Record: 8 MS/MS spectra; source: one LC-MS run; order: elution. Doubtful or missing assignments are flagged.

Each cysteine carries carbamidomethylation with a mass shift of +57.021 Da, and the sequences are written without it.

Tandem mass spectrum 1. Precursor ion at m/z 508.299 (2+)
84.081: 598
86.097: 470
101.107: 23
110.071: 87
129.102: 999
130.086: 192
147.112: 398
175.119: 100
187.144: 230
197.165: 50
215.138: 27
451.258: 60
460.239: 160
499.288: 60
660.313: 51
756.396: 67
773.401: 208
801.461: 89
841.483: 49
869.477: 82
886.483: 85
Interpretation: KLIAEPTDK selected as M+1
Assignment confidence: 99%
Chemical formula: C45H79N11O15; Backbone bonds with an ion: 5 of 8; Protein match: Glutamate / aspartate ABC transporter-periplasmic binding protein (gltI, Q88NY2)
Marked peaks: 129.10: y(1)-18 | 84.08: immonium K-17 | 86.10: immonium L/I | 147.11: y(1) | 773.40: y(7) | 130.09: y(1)-17 | 460.24: y(4) | 886.48: y(8) | 660.31: y(6) | 101.11: a(1)

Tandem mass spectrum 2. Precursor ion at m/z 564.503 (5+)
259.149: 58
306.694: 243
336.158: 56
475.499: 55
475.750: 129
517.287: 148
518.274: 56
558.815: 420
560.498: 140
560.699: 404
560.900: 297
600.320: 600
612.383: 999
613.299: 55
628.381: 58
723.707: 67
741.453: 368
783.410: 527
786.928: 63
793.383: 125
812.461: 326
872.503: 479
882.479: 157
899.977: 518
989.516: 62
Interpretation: QVIGHLANANPEYRHPFMIERPVK selected as M+2
Assignment confidence: 85%
Chemical formula: C127H198N38O33S; Backbone bonds with an ion: 6 of 23; Protein match: ATP synthase gamma chain (atpG, Q88BX3)
Marked peaks: 600.32: y(14)^3 | 899.98: y(14)^2 | 872.50: y(7) | 558.82: y(9)^2 | 560.70: precursor-17^5 | 560.90: precursor-17^5 13C | 517.29: b(5)-18 | 560.50: precursor-18^5 | 723.71: y(18)^3 | 786.93: y(12)^2 | 259.15: b(5)-18^2 | 628.38: y(5) | 518.27: b(5)-17

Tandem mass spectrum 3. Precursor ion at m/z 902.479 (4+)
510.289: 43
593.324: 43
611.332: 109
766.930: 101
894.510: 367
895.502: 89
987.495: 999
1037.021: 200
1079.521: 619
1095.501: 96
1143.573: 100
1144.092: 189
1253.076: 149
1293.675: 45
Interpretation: IDAPLRDIPQTVNVVPESVIKDQGAQSMEDVLK selected as M+2
Assignment confidence: 60%
Marked peaks: 987.50: y(18)^2 | 894.51: b(8) | 1037.02: y(19)^2 | 766.93: b(14)^2 | 1143.57: y(21)^2 | 510.29: b(5)

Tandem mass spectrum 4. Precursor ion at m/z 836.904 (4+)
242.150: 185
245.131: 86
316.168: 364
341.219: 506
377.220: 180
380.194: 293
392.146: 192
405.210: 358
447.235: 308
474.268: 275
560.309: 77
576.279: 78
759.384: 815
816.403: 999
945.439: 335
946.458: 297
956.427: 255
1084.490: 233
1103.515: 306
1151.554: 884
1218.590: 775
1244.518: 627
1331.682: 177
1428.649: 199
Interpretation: LGAYIGEGTTIM(ox)HEGFVNFNAGTEGPGMIEGR selected as M+3
Assignment confidence: 45%
Other candidates: LGAYVGESTTIMHEGFVNFNAGTEGPGMIEGR selected as M+3 35%
The evidence is split between these peptides.
Marked peaks (top candidate): 816.40: y(8) | 759.38: y(7) | 405.21: b(4) | 945.44: y(9) | 1103.52: y(11) | 380.19: y(7)^2 | 474.27: y(4) | 242.15: b(3) | 377.22: a(4) | 245.13: internal-MI

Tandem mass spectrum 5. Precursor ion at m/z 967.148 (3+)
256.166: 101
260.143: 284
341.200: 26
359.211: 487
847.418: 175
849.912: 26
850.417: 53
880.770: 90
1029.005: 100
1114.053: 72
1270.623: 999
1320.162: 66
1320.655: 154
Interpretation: MKVPSEGICVVPDMLRGDVEIPWDR selected as M+1
Assignment confidence: 55%
Marked peaks: 1270.62: y(22)^2 | 359.21: b(3) | 260.14: b(2) | 847.42: y(22)^3 | 1320.66: y(23)^2 13C | 1029.01: y(17)^2 | 1114.05: y(19)^2 | 1320.16: y(23)^2 | 850.42: y(14)^2 13C | 849.91: y(14)^2 | 341.20: b(3)-18

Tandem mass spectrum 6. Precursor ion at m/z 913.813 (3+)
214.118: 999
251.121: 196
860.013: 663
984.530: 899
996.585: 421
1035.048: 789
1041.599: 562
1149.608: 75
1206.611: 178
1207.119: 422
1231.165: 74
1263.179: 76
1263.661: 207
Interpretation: VNLDDITPEEVASWKPGETILLNGK selected as M+1
Assignment confidence: 60%
Marked peaks: 214.12: b(2) | 984.53: y(18)^2 | 1035.05: y(19)^2 | 1041.60: y(10) | 1207.12: y(22)^2 13C | 1206.61: y(22)^2 | 1263.18: y(23)^2

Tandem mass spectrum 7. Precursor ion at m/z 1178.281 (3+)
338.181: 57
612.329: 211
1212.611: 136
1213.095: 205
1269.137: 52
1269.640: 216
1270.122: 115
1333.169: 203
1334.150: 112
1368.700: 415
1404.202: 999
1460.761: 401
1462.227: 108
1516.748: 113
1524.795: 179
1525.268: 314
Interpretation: LLEQQLAAQLAELEALKNDSALKQEMEFETK selected as M+1
Assignment confidence: 60%
Marked peaks: 1404.20: y(25)^2 | 1368.70: y(24)^2 | 1460.76: y(26)^2 | 1269.64: y(22)^2 13C | 612.33: b(5) | 1333.17: y(23)^2 | 1524.80: y(27)^2 | 1212.61: y(21)^2 | 1269.14: y(22)^2

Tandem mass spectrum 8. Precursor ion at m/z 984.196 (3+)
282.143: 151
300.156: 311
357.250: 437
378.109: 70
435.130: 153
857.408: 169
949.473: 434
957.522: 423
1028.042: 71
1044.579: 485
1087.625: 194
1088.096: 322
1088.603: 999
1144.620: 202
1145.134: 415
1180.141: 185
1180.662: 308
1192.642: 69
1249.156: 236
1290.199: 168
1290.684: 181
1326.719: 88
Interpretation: EAVAGYALSPAIEVSWLVAGDHDLKPLK selected as M+1
Assignment confidence: 90%
Chemical formula: C136H213N33O40; Backbone bonds with an ion: 5 of 27; Protein match: KANL3/Tex30 alpha/beta hydrolase-like domain-containing protein (PP_4249, Q88F50)
Marked peaks: 1088.60: y(20)^2 13C | 1044.58: y(19)^2 | 357.25: y(3) | 1088.10: y(20)^2 | 300.16: b(3) | 1290.20: y(24)^2 | 282.14: b(3)-18

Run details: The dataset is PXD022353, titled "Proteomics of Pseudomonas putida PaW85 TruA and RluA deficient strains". Species sampled: Pseudomonas putida KT2440. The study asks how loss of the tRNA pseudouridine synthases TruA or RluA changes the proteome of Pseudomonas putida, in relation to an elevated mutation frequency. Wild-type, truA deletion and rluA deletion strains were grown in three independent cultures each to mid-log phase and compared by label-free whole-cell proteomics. The sample: strain: PaW85 (KT2440 isogenic); material: whole cells; genotype: rluA deletion; medium: M9 glucose + casamino acids; time: mid-log phase. The sample was digested using trypsin. The mass spectrometer used for acquisition was LTQ Orbitrap XL.